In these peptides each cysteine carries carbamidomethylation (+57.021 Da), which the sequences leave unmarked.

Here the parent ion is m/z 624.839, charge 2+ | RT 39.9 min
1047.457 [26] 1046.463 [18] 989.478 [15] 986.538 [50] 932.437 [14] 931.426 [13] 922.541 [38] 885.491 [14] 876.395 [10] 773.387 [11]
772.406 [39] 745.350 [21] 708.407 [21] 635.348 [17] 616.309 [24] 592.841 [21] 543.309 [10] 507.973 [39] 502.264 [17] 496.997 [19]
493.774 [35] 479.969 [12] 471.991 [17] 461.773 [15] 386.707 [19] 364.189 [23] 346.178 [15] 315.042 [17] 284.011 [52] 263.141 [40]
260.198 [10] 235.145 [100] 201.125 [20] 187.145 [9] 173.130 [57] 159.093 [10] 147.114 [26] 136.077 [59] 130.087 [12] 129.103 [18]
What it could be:
* YVTLHDM[+15.9949]ILK | 99%
Modifications: oxidation on M7
Formula: C57H93N13O16S
Cleavages seen: 8 of 9
Residues the ladder does not order: D6-M7
Fragment matches:
mz,ion
129.103,y1-H2O
130.087,y1-NH3
136.077,imm Y
147.114,y1
173.130,internal VT-CO
201.125,internal VT
235.145,a2
260.198,y2
263.141,b2
346.178,b3-H2O
364.189,b3
386.707,y6 2+
461.773,y8-CH4SO 2+
493.774,y8 2+
543.309,y9 2+
592.841,p-CH4SO 2+
635.348,y5
708.407,y6-CH4SO
772.406,y6
876.395,b7
885.491,y7
922.541,y8-CH4SO
986.538,y8
989.478,b8

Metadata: The sample under study is from Homo sapiens. Fragmentation was done with HCD.